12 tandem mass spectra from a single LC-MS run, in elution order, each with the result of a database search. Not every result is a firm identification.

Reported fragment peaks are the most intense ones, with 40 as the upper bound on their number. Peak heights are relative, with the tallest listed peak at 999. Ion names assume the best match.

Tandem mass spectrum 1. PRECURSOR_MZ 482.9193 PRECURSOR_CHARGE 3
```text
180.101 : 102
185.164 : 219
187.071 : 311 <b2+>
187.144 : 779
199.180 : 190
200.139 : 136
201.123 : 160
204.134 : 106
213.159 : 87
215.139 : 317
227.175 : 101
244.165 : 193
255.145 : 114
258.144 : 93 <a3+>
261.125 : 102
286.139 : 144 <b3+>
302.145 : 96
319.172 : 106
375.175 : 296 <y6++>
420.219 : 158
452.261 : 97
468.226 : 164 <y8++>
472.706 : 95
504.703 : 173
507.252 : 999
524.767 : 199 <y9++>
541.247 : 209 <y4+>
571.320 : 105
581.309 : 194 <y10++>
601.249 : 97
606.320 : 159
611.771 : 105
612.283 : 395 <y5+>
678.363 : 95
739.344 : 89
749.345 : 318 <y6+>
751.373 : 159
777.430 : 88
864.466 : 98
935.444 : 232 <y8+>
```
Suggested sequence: DAVLLSVHAHNDR - very strong
Modified residues: none; Precursor mass error: -1.0 ppm; Share of listed intensity explained: 32%; Bonds covered: 7 of 12; Residues the ladder does not order: D1-A2, S6-V7, H10-R13
Further peaks fit a co-eluting peptide: TLLM(+15.99)M(+15.99)PHHDNVVSTSGR (4+), giving b2+ 215.14, y3+ 319.17, y4+ 420.22, y5+ 507.25, y6+ 606.32

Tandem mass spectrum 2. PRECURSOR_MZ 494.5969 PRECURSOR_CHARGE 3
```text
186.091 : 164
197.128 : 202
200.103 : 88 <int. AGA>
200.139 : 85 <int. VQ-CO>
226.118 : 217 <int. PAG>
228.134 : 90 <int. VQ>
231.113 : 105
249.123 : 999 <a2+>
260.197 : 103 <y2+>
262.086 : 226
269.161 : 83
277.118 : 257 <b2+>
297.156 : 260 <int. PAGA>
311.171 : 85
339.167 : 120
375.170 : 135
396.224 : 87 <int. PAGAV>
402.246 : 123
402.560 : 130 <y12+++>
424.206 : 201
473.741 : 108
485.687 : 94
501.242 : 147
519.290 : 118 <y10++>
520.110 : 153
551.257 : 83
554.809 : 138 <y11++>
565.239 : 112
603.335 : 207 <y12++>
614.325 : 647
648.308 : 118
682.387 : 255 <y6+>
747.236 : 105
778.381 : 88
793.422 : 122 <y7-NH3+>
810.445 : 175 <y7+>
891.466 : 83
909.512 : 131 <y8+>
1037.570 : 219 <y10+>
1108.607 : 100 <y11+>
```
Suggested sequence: FEPAGAVQGHEVIK - very strong
Modified residues: none; Precursor mass error: +1.0 ppm; Share of listed intensity explained: 54%; Bonds covered: 7 of 13; Residues the ladder does not order: F1-E2, G5-A6, G9-V12, I13-K14

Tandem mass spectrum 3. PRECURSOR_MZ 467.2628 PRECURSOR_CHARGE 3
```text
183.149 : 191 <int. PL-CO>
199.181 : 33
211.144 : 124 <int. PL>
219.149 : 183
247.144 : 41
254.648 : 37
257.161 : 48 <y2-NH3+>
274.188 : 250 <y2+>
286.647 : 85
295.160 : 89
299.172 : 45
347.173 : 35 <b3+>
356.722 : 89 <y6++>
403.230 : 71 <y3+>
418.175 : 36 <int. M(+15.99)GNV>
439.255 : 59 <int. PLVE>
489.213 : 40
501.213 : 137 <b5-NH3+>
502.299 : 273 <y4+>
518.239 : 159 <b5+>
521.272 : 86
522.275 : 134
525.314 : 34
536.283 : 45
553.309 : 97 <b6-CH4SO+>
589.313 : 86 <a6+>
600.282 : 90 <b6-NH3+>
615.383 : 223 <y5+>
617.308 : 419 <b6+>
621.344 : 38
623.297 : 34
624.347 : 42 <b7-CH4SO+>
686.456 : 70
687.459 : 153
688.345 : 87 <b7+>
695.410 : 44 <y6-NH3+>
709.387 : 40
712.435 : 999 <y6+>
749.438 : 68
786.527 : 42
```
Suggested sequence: KAM(+15.99)GNVAPLVEVR - very strong
Modified residues: oxidation on M3; Precursor mass error: +0.9 ppm; Share of listed intensity explained: 73%; Bonds covered: 8 of 12; Residues the ladder does not order: K1-M3, G4-N5, V12-R13

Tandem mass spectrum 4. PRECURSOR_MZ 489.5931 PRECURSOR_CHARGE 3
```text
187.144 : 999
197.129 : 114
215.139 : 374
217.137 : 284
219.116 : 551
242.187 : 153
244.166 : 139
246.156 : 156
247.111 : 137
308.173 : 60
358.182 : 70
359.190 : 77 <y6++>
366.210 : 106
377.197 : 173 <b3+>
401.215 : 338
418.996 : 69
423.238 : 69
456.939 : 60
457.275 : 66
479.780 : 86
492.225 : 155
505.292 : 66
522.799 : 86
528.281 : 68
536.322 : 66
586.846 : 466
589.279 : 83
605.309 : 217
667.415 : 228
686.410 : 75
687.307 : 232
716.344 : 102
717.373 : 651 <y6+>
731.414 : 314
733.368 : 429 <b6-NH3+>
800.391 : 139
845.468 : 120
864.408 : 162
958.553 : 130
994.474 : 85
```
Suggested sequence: YRGYPIEQLAEK - weak
Further peaks fit a co-eluting peptide: VM(+15.99)LIGHLGNDPER (3+), giving b2+ 247.11, y3+ 401.22, y6+ 687.31, y7+ 800.39, y9+ 994.47

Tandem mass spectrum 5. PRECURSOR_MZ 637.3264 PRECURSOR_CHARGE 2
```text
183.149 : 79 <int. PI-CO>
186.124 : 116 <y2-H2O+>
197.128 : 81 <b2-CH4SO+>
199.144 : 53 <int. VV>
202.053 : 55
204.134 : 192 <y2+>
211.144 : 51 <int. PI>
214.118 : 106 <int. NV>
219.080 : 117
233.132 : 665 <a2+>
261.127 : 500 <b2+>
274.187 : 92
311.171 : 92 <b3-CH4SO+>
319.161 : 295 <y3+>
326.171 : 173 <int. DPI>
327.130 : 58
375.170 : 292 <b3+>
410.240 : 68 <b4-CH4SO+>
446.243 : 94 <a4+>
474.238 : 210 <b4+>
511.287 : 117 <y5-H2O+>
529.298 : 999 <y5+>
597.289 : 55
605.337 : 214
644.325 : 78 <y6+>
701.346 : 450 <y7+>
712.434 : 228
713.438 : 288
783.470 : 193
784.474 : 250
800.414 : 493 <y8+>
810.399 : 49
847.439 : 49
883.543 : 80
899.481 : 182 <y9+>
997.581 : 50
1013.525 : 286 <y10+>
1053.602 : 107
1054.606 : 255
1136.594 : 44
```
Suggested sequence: M(+15.99)LNVVGDPIDGK - very strong
Modified residues: oxidation on M1; Precursor mass error: -0.1 ppm; Share of listed intensity explained: 72%; Bonds covered: 8 of 11; Residues the ladder does not order: M1-L2, P8-I9, G11-K12

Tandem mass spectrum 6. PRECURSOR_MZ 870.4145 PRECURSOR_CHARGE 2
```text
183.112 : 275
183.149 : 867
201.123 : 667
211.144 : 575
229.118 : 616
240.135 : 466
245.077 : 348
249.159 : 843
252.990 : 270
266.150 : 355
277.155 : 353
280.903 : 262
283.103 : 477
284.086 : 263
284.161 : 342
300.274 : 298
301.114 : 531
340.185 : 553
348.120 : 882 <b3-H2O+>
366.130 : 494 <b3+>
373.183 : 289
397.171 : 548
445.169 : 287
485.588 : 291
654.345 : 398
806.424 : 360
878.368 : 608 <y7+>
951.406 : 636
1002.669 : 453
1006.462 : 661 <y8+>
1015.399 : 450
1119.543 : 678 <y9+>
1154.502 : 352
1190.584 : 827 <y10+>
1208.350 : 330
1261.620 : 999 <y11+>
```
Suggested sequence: DSYIAALKDEQEAMR - strong
Modified residues: none; Precursor mass error: -3.0 ppm; Share of listed intensity explained: 29%; Bonds covered: 6 of 14; Residues the ladder does not order: D1-Y3, D9-R15

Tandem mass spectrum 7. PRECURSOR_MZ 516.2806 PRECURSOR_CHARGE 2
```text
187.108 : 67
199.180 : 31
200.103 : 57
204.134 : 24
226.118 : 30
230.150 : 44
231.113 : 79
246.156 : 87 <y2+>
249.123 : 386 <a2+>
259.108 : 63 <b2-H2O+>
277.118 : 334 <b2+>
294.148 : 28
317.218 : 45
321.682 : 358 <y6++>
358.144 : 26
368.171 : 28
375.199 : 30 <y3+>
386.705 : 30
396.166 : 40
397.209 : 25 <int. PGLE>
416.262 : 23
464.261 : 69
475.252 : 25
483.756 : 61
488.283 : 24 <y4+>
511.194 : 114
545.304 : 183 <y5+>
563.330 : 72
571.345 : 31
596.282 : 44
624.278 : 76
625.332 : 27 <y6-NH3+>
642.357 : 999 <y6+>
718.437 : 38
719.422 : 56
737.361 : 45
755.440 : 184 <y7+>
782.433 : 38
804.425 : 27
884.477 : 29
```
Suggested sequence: EFLPGLEAR - very strong
Modified residues: none; Precursor mass error: +1.8 ppm; Share of listed intensity explained: 68%; Bonds covered: 6 of 8; Residues the ladder does not order: E1-F2, A8-R9

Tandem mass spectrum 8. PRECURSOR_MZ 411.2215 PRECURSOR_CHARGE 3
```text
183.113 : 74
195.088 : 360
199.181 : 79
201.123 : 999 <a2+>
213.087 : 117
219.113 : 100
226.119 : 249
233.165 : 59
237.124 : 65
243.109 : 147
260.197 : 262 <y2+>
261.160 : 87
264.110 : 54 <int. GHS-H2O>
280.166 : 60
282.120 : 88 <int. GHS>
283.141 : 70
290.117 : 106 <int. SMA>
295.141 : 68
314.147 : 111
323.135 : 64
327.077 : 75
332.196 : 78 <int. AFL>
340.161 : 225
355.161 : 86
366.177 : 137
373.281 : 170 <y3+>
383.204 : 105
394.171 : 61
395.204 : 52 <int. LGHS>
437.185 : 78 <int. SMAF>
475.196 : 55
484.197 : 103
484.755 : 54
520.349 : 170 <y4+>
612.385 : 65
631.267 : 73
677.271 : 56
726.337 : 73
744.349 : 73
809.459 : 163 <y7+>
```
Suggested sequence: DLGHSMAFLLK - strong
Modified residues: none; Precursor mass error: -0.3 ppm; Share of listed intensity explained: 43%; Bonds covered: 4 of 10; Residues the ladder does not order: D1-H4, S5-A7, L10-K11

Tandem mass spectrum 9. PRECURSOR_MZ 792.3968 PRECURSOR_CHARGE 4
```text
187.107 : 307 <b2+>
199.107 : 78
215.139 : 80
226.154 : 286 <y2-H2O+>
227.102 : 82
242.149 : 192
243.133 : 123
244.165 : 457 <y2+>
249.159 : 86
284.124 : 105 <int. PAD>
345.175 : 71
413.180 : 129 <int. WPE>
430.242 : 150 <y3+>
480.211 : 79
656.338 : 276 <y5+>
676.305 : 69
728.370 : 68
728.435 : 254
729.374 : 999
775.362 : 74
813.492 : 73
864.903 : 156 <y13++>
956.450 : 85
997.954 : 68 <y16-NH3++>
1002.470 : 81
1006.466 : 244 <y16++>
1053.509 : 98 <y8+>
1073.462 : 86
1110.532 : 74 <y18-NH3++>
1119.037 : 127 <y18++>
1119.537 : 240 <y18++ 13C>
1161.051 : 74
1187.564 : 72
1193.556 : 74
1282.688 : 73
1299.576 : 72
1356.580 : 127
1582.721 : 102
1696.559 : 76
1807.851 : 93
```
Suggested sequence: SVIQLEIM(+15.99)PKPADFRQEDNPWPEWPK - strong
Modified residues: oxidation on M8; Precursor mass error: -0.4 ppm; Share of listed intensity explained: 45%; Bonds covered: 8 of 25; Residues the ladder does not order: S1-V2, I3-M8, P9-K10, P11-D13, F14-D18, N19-W21, P22-E23, P25-K26

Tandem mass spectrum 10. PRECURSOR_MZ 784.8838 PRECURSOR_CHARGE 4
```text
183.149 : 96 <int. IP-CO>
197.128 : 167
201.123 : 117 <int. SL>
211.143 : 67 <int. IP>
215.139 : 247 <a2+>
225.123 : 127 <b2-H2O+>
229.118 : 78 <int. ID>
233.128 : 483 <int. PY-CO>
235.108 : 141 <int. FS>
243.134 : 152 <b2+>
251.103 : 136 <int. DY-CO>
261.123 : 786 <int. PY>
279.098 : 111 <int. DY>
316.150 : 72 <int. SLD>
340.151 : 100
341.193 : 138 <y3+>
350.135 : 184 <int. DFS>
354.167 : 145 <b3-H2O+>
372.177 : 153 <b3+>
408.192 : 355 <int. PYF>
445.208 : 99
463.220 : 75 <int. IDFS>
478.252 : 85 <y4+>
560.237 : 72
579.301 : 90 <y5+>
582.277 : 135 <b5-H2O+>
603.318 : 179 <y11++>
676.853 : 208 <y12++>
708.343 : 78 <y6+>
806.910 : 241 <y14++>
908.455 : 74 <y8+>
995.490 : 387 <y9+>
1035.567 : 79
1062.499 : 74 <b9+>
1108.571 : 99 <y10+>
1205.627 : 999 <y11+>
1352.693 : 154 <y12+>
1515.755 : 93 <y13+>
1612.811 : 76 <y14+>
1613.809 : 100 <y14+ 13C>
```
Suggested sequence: EIEIDFSLDYADIPYFPISTVETHHGK - very strong
Modified residues: none; Precursor mass error: -0.5 ppm; Share of listed intensity explained: 93%; Bonds covered: 14 of 26; Residues the ladder does not order: E1-I2, I4-D9, Y10-I13, T20-V21, H25-K27

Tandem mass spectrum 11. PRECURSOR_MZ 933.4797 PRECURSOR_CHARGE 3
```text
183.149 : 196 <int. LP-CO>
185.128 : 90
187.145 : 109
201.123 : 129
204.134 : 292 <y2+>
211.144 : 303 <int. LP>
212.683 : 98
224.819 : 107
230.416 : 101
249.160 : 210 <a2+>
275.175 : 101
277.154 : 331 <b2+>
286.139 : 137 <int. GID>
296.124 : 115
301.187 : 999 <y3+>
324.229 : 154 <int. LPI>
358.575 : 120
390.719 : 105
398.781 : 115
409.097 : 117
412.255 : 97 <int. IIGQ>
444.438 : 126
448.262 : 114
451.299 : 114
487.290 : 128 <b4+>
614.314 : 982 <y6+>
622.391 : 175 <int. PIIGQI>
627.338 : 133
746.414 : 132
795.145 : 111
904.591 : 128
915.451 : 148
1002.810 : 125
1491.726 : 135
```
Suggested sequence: LYLPIIGQIGIDYGYGFDSVPSEPGK - weak

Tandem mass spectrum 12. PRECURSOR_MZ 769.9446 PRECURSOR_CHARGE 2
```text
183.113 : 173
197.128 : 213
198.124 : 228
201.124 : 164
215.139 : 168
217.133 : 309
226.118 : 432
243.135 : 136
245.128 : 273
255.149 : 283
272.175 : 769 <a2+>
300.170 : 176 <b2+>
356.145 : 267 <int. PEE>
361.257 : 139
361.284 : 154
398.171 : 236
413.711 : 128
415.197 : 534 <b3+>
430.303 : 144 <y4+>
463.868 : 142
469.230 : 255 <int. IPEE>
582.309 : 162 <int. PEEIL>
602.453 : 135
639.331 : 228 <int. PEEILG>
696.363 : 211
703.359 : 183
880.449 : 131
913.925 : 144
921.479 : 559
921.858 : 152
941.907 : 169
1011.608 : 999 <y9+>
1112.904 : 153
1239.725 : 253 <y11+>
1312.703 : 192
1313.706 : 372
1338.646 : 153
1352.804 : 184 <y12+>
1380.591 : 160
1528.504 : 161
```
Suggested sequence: WIDIPEEILGILK - strong
Modified residues: none; Precursor mass error: -0.6 ppm; Share of listed intensity explained: 40%; Bonds covered: 5 of 12; Residues the ladder does not order: P5-L9, G10-K13

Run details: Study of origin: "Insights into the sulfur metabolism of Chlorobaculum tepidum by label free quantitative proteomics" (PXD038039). Sample organism: Chlorobaculum tepidum TLS. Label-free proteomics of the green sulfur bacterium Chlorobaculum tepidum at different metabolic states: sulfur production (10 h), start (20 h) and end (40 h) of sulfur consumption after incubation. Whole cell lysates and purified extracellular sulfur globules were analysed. The sample: material: whole cell lysate; time: 40 hours post incubation. The peptides result from digestion with trypsin. Tandem mass spectra were obtained by HCD.